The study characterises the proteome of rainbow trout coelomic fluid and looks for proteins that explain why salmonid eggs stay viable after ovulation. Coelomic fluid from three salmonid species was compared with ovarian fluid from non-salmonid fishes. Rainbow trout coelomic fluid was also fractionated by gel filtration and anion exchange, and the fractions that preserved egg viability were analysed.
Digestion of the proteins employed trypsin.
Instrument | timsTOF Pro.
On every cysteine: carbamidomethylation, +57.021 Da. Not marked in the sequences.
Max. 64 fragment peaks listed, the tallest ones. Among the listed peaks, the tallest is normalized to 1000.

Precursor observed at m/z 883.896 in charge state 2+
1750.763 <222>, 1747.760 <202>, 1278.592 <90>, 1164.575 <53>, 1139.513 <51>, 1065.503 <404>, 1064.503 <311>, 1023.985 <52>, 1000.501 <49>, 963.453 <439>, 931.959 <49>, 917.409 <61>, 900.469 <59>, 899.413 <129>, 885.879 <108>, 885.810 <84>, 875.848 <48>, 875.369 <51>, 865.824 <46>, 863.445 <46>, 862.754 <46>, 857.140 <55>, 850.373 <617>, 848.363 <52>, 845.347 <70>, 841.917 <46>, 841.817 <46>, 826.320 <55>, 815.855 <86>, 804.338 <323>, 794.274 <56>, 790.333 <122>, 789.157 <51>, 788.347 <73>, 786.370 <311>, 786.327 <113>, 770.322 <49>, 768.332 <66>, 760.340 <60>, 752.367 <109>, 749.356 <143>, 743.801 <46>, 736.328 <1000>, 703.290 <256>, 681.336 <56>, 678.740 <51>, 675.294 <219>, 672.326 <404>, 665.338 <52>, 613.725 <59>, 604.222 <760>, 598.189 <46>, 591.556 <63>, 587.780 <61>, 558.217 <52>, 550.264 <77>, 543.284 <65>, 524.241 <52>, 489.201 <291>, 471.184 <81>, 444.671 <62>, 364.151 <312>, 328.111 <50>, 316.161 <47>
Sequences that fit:
#1 [Gln->pyro-Glu]-QETFDVTLNPM[Oxidation]ETSR (confidence 90%)
Modified residues: cyclisation to pyroglutamate on the N-terminus and oxidation on M11 | Order taken from the database: Q1-F4, P10-R15
Fragment matches: 364.151 internal-TFD, 471.184 b4-H2O+, 489.201 b4+, 524.241 y9-NH3++, 604.222 b5+, 672.326 y6-CH4SO+, 675.294 a6+, 703.290 b6+, 736.328 y6+, 786.327 b7-H2O+, 786.370 y7-CH4SO+, 804.338 b7+, 850.373 y7+, 899.413 b8-H2O+, 963.453 y8+, 1000.501 y9-CH4SO+, 1064.503 y9+, 1065.503 y9+ isotope, 1278.592 y11+